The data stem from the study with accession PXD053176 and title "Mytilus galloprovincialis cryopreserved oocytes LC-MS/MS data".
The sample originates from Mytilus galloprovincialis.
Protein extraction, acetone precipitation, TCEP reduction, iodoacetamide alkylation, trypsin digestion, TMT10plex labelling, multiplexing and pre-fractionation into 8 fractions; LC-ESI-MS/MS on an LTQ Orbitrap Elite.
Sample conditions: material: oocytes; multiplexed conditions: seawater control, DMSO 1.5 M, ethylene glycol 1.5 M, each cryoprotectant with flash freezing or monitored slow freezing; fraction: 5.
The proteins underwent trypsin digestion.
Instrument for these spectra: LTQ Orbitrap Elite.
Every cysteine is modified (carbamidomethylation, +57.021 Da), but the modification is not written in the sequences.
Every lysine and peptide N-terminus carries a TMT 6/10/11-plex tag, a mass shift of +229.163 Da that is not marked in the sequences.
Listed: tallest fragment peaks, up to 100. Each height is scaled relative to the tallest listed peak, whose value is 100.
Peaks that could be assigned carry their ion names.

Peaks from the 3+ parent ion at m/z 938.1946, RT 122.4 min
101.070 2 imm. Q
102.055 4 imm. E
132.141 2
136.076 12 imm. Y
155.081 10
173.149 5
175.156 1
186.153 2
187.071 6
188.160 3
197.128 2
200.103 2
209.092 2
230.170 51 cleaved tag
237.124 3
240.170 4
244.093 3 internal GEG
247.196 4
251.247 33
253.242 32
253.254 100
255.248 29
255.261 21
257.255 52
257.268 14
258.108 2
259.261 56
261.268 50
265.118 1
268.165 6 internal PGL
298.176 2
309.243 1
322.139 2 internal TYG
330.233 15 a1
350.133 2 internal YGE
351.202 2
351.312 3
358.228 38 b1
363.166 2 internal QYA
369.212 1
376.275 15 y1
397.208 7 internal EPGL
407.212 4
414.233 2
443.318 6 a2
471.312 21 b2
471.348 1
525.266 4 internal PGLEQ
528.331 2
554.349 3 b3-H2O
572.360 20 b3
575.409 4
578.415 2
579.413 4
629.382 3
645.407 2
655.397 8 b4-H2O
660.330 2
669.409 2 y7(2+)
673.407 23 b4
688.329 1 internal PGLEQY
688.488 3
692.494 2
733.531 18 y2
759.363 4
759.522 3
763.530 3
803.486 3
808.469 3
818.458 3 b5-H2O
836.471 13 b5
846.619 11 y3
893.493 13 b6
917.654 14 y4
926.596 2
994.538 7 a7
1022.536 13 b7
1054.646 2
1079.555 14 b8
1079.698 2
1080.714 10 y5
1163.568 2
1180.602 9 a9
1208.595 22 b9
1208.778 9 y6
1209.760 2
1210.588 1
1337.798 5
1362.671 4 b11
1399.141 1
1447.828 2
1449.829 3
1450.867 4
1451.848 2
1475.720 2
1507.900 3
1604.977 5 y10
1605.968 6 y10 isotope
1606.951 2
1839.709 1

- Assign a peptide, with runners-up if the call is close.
  1. QITTYGEGEPGLEQYAIKK: confident

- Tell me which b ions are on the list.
  b1, b2, b3, b4, b5, b6, b7, b8, b9 and b11.

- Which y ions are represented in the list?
  y1, y2, y3, y4, y5, y6, y7 and y10.

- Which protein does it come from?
  T-complex protein 1 subunit theta (MGAL_10B079740, A0A8B6CDY5), residues 422 to 440.

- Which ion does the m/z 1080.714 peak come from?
  m/z: 1080.714 | Ion: y5 | Description: the last 5 residues (YAIKK), charge 1+